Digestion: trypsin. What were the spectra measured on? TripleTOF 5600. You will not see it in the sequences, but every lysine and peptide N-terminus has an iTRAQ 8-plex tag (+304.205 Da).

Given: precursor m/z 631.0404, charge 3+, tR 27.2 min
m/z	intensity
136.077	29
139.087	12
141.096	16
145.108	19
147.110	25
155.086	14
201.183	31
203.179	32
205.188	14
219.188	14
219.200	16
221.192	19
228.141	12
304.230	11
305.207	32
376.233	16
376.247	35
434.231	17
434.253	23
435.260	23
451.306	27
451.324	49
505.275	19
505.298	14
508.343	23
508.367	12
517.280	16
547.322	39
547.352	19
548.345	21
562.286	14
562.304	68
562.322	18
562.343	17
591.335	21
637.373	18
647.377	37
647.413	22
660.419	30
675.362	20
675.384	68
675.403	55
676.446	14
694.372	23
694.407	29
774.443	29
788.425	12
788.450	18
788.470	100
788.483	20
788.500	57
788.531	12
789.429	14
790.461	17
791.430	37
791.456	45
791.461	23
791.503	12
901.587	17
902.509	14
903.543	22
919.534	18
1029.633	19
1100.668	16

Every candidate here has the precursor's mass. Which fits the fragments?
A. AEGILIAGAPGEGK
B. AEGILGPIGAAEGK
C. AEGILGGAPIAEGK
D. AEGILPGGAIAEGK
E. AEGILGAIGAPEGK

A; AEGILIAGAPGEGK. Tally of matched b and y ions: 14 for A, 8 for B, 9 for C, 8 for D and 9 for E.

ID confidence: near certain
Ion assignments:
ion	m/z
y(1)	451.324
y(2)	508.343
y(3)	637.373
y(4)	694.407
y(5)	791.456
y(7)	919.534
b(1)	376.247
b(2)	505.298
b(3)	562.322
b(4)	675.403
b(5)	788.483
b(6)	901.587
b(8)	1029.633
b(9)	1100.668
y(5)-NH3	774.443
y(7)-NH3	902.509
a(4)	647.413